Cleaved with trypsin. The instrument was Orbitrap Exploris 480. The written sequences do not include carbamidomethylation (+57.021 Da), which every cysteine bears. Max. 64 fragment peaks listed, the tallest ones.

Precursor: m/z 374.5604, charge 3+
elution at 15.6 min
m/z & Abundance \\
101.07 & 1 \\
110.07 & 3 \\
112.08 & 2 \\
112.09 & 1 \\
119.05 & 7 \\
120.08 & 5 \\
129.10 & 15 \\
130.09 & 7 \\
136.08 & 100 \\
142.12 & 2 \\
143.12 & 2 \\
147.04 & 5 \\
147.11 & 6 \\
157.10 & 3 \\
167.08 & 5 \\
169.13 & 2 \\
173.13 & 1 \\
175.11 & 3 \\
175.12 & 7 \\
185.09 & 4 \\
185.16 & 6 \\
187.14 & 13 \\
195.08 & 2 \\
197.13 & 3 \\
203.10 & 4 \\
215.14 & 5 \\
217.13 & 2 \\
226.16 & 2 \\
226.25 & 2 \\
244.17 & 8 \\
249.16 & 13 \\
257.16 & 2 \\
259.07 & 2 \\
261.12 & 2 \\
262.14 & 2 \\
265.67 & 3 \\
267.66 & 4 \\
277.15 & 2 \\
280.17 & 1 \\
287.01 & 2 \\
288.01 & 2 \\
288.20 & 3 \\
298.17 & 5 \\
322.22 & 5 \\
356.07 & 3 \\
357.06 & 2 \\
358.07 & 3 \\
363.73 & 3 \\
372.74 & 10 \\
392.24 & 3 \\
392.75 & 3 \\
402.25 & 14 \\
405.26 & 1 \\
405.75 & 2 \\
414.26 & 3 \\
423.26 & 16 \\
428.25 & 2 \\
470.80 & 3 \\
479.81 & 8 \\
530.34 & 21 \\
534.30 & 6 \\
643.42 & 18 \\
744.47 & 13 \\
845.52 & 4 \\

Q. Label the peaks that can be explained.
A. y2 +LR (288.20), y3 +N (402.25), y4 +K (530.34), y4²⁺ (265.67), y5 +L (643.42), y5²⁺ (322.22), y6 +T (744.47), y6²⁺ (372.74), y7 +T (845.52), y7²⁺ (423.26), y8²⁺ +L (479.81), b2 +YL (277.15), y4-NH3²⁺ (257.16), y6-H2O²⁺ (363.73), y7-H2O²⁺ (414.26), y8-H2O²⁺ (470.80), a2 (249.16), internal-TT-CO (175.11), internal-TT-H2O (185.09), internal-LT-CO (187.14), internal-LT-H2O (197.13), internal-TT (203.10), internal-LT (215.14), R-NH3 immonium (112.09), Y immonium (136.08)

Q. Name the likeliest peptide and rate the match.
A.
- YLTTLKNLR (confident)

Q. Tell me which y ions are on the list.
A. y2, y3, y4, y5, y6, y7 and y8.